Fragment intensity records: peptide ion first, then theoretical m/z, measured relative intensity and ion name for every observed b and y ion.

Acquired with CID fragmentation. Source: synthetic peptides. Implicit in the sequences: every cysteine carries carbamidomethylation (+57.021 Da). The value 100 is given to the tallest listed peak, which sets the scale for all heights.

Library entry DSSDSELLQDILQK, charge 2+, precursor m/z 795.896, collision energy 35
    x: 275.1714 y: 6 assignment: y2
    x: 290.0983 y: 3 assignment: b3
    x: 388.2554 y: 29 assignment: y3
    x: 405.1252 y: 6 assignment: b4
    x: 429.2582 y: 2 assignment: y7++
    x: 492.1573 y: 6 assignment: b5
    x: 501.3395 y: 19 assignment: y4
    x: 550.3215 y: 3 assignment: y9++
    x: 593.8375 y: 4 assignment: y10++
    x: 616.3665 y: 53 assignment: y5
    x: 621.1998 y: 31 assignment: b6
    x: 651.3510 y: 11 assignment: y11++
    x: 694.8670 y: 32 assignment: y12++
    x: 734.2839 y: 40 assignment: b7
    x: 738.3831 y: 6 assignment: y13++
    x: 744.4250 y: 80 assignment: y6
    x: 847.3680 y: 38 assignment: b8
    x: 857.5091 y: 91 assignment: y7
    x: 970.5931 y: 100 assignment: y8
    x: 975.4266 y: 26 assignment: b9
    x: 1090.4535 y: 14 assignment: b10
    x: 1099.6357 y: 17 assignment: y9
    x: 1186.6677 y: 28 assignment: y10
    x: 1203.5376 y: 34 assignment: b11
    x: 1301.6947 y: 7 assignment: y11
    x: 1316.6216 y: 21 assignment: b12
    x: 1388.7268 y: 2 assignment: y12
    x: 1444.6802 y: 26 assignment: b13

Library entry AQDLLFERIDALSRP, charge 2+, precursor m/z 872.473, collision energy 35
    x: 315.1299 y: 2 assignment: b3
    x: 359.2037 y: 1 assignment: y3
    x: 428.2140 y: 7 assignment: b4
    x: 464.2722 y: 4 assignment: y8++
    x: 472.2878 y: 2 assignment: y4
    x: 528.7935 y: 1 assignment: y9++
    x: 541.2980 y: 1 assignment: b5
    x: 543.3250 y: 65 assignment: y5
    x: 602.3276 y: 1 assignment: y10++
    x: 658.3519 y: 12 assignment: y6
    x: 658.8697 y: 3 assignment: y11++
    x: 688.3665 y: 2 assignment: b6
    x: 693.3748 y: 1 assignment: b12++
    x: 715.4117 y: 100 assignment: y12++
    x: 771.4359 y: 5 assignment: y7
    x: 772.9252 y: 9 assignment: y13++
    x: 814.9414 y: 85 assignment: b14++
    x: 817.4091 y: 3 assignment: b7
    x: 836.9545 y: 2 assignment: y14++

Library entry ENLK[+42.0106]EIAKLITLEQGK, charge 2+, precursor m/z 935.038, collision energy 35
    x: 332.1928 y: 33 assignment: y3
    x: 357.1768 y: 5 assignment: b3
    x: 451.2713 y: 3 assignment: y8++
    x: 461.2354 y: 47 assignment: y4
    x: 484.7742 y: 4 assignment: b8++
    x: 527.2824 y: 12 assignment: b4
    x: 541.3162 y: 5 assignment: b9++
    x: 550.8373 y: 2 assignment: y10++
    x: 574.3195 y: 27 assignment: y5
    x: 597.8583 y: 4 assignment: b10++
    x: 607.3793 y: 2 assignment: y11++
    x: 648.3821 y: 4 assignment: b11++
    x: 656.3250 y: 20 assignment: b5
    x: 671.9006 y: 5 assignment: y12++
    x: 675.3672 y: 100 assignment: y6
    x: 704.9241 y: 4 assignment: b12++
    x: 756.9534 y: 39 assignment: y13++
    x: 769.4091 y: 37 assignment: b6
    x: 788.4512 y: 61 assignment: y7
    x: 813.4955 y: 40 assignment: y14++
    x: 833.4747 y: 5 assignment: b14++
    x: 840.4462 y: 25 assignment: b7
    x: 861.9855 y: 18 assignment: b15++
    x: 870.5169 y: 40 assignment: y15++
    x: 901.5353 y: 74 assignment: y8
    x: 968.5411 y: 6 assignment: b8
    x: 1029.6302 y: 57 assignment: y9
    x: 1081.6252 y: 37 assignment: b9
    x: 1100.6674 y: 77 assignment: y10
    x: 1194.7092 y: 71 assignment: b10
    x: 1213.7515 y: 61 assignment: y11
    x: 1295.7570 y: 20 assignment: b11
    x: 1342.7941 y: 48 assignment: y12
    x: 1408.8409 y: 23 assignment: b12
    x: 1512.8995 y: 8 assignment: y13
    x: 1537.8835 y: 19 assignment: b13
    x: 1625.9836 y: 2 assignment: y14
    x: 1665.9421 y: 7 assignment: b14
    x: 1722.9636 y: 3 assignment: b15

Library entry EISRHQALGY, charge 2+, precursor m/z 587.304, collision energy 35
    x: 182.0812 y: 5 assignment: y1
    x: 239.1026 y: 13 assignment: y2
    x: 312.1666 y: 4 assignment: b5++
    x: 352.1867 y: 13 assignment: y3
    x: 376.1959 y: 22 assignment: b6++
    x: 411.7145 y: 93 assignment: b7++
    x: 423.2238 y: 7 assignment: y4
    x: 466.2408 y: 13 assignment: y8++
    x: 468.2565 y: 100 assignment: b8++
    x: 486.2671 y: 9 assignment: b4
    x: 496.7672 y: 75 assignment: b9++
    x: 522.7829 y: 15 assignment: y9++
    x: 551.2824 y: 9 assignment: y5
    x: 623.3260 y: 18 assignment: b5
    x: 688.3413 y: 7 assignment: y6
    x: 751.3846 y: 25 assignment: b6
    x: 822.4217 y: 33 assignment: b7
    x: 844.4424 y: 2 assignment: y7
    x: 931.4744 y: 13 assignment: y8
    x: 935.5057 y: 5 assignment: b8
    x: 992.5272 y: 4 assignment: b9